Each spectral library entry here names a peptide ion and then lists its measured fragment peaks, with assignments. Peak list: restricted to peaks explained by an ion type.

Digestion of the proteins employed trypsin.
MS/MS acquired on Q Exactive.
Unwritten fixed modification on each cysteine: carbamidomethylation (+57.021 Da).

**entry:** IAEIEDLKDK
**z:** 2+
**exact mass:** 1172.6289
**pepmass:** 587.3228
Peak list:
m/z 102.054 I 23 (imm. E);
m/z 129.103 I 85 (y_1-18);
m/z 130.086 I 7 (y_1-17);
m/z 147.113 I 11 (y_1);
m/z 157.134 I 93 (a_2);
m/z 173.093 I 20 (internal AE-28);
m/z 185.129 I 100 (b_2);
m/z 201.087 I 32 (internal AE);
m/z 215.139 I 29 (internal EI-28);
m/z 227.065 I 3 (internal ED-18);
m/z 242.186 I 11 (internal LK);
m/z 243.135 I 16 (internal EI);
m/z 244.130 I 8 (y_2-18);
m/z 245.077 I 17 (internal ED);
m/z 262.140 I 38 (y_2);
m/z 286.176 I 6 (a_3);
m/z 314.171 I 44 (b_3);
m/z 357.213 I 7 (internal DLK);
m/z 358.161 I 39 (internal IED);
m/z 365.190 I 5 (y_6-18^2);
m/z 372.223 I 8 (y_3-18);
m/z 390.235 I 43 (y_3);
m/z 430.741 I 8 (y_7^2);
m/z 472.240 I 9 (internal DLKD);
m/z 487.205 I 18 (internal EIED);
m/z 503.319 I 47 (y_4);
m/z 618.348 I 33 (y_5);
m/z 671.326 I 3 (b_6);
m/z 729.377 I 17 (y_6-18);
m/z 747.387 I 64 (y_6);
m/z 860.472 I 46 (y_7);
m/z 971.502 I 40 (y_8-18);
m/z 989.513 I 58 (y_8);
m/z 1060.554 I 54 (y_9)
Conf.: 99%

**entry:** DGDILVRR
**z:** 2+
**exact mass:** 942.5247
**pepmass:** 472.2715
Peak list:
m/z 112.088 I 21 (imm. R-17);
m/z 145.061 I 10 (a_2);
m/z 158.094 I 10 (y_1-17);
m/z 173.057 I 16 (b_2);
m/z 175.120 I 79 (y_1);
m/z 272.192 I 7 (y_4^2);
m/z 286.142 I 5 (internal GDI);
m/z 288.083 I 40 (b_3);
m/z 314.195 I 4 (y_2-17);
m/z 373.172 I 4 (a_4);
m/z 401.169 I 4 (b_4);
m/z 413.264 I 25 (y_3-17);
m/z 526.347 I 45 (y_4-17);
m/z 543.372 I 4 (y_4);
m/z 639.427 I 8 (y_5-17);
m/z 656.458 I 95 (y_5);
m/z 828.506 I 100 (y_7);
m/z 943.536 I 83 (p)
Conf.: 95%

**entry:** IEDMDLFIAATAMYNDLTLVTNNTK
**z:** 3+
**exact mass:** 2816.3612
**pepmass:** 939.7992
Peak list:
m/z 104.053 I 25 (imm. M);
m/z 120.082 I 32 (imm. F);
m/z 129.102 I 20 (y_1-18);
m/z 136.076 I 57 (imm. Y);
m/z 147.113 I 5 (y_1);
m/z 173.092 I 8 (y_3-17^2);
m/z 183.113 I 5 (internal VT-18);
m/z 185.129 I 8 (internal IA);
m/z 201.124 I 17 (internal VT);
m/z 215.140 I 45 (a_2);
m/z 216.098 I 13 (internal TN);
m/z 219.079 I 6 (internal DM-28);
m/z 226.119 I 38 (internal AAT-18);
m/z 229.119 I 10 (internal DL);
m/z 233.165 I 16 (internal LF-28);
m/z 243.135 I 40 (b_2);
m/z 244.129 I 5 (internal AAT);
m/z 247.074 I 8 (internal DM);
m/z 248.160 I 19 (y_2);
m/z 261.160 I 9 (internal LF);
m/z 297.155 I 13 (internal VTN-18);
m/z 315.166 I 10 (internal VTN);
m/z 345.179 I 8 (y_3-17);
m/z 358.162 I 33 (b_3);
m/z 360.162 I 6 (internal MDL);
m/z 362.101 I 28 (internal DMD);
m/z 362.203 I 21 (y_3);
m/z 376.186 I 12 (internal DLF);
m/z 393.141 I 6 (internal YND);
m/z 429.207 I 7 (internal VTNN);
m/z 459.219 I 10 (y_4-17);
m/z 475.188 I 7 (internal DMDL);
m/z 476.245 I 30 (y_4);
m/z 491.144 I 6 (internal EDMD);
m/z 577.297 I 100 (y_5);
m/z 586.216 I 7 (b_5-18);
m/z 604.231 I 15 (b_5);
m/z 659.336 I 7 (y_6-17);
m/z 676.367 I 47 (y_6);
m/z 717.312 I 9 (b_6);
m/z 789.447 I 42 (y_7);
m/z 864.378 I 42 (b_7);
m/z 890.490 I 47 (y_8);
m/z 1003.575 I 18 (y_9)
Conf.: 99%

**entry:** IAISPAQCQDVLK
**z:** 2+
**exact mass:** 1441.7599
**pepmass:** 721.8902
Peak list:
m/z 101.071 I 14 (imm. Q);
m/z 129.103 I 29 (y_1-18);
m/z 130.087 I 16 (y_1-17);
m/z 141.103 I 13 (internal PA-28);
m/z 147.113 I 27 (y_1);
m/z 157.098 I 7 (internal SP-28);
m/z 157.134 I 42 (a_2);
m/z 169.098 I 9 (internal PA);
m/z 173.129 I 19 (internal IS-28);
m/z 185.093 I 4 (internal SP);
m/z 185.129 I 88 (b_2);
m/z 185.165 I 4 (internal VL-28);
m/z 201.124 I 24 (internal IS);
m/z 213.161 I 9 (internal VL);
m/z 260.198 I 6 (y_2);
m/z 272.160 I 21 (internal AIS);
m/z 289.097 I 5 (internal QC);
m/z 297.157 I 20 (internal PAQ);
m/z 298.213 I 8 (b_3);
m/z 343.160 I 4 (internal QDV);
m/z 359.268 I 4 (y_3);
m/z 404.127 I 5 (internal CQD);
m/z 474.294 I 3 (y_4);
m/z 503.195 I 11 (internal CQDV);
m/z 585.248 I 12 (internal PAQCQ);
m/z 602.350 I 6 (y_5);
m/z 762.386 I 31 (y_6);
m/z 873.418 I 6 (y_7-17);
m/z 890.438 I 14 (y_7);
m/z 961.475 I 19 (y_8);
m/z 1058.529 I 100 (y_9);
m/z 1145.555 I 35 (y_10)
Conf.: 99%

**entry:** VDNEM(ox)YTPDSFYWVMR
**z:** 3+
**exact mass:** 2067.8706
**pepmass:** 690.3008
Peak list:
m/z 102.056 I 16 (imm. E);
m/z 120.081 I 100 (imm. F);
m/z 136.076 I 75 (imm. Y);
m/z 175.119 I 35 (y_1);
m/z 185.093 I 5 (internal PD-28);
m/z 187.108 I 4 (a_2);
m/z 203.121 I 4 (y_3^2);
m/z 213.088 I 24 (internal PD);
m/z 215.104 I 4 (b_2);
m/z 244.092 I 4 (internal NE);
m/z 258.161 I 5 (internal WV-28);
m/z 265.120 I 4 (internal YT);
m/z 282.109 I 11 (internal PDS-18);
m/z 286.154 I 4 (internal WV);
m/z 289.133 I 9 (y_2-17);
m/z 300.119 I 14 (internal PDS);
m/z 306.160 I 9 (y_2);
m/z 329.147 I 4 (b_3);
m/z 350.150 I 10 (internal YW);
m/z 369.179 I 6 (y_5-17^2);
m/z 405.229 I 20 (y_3);
m/z 591.308 I 53 (y_4);
m/z 605.229 I 5 (b_5);
m/z 754.369 I 31 (y_5);
m/z 901.442 I 7 (y_6);
m/z 988.469 I 24 (y_7);
m/z 1103.485 I 14 (y_8);
m/z 1200.548 I 25 (y_9)
Conf.: 99%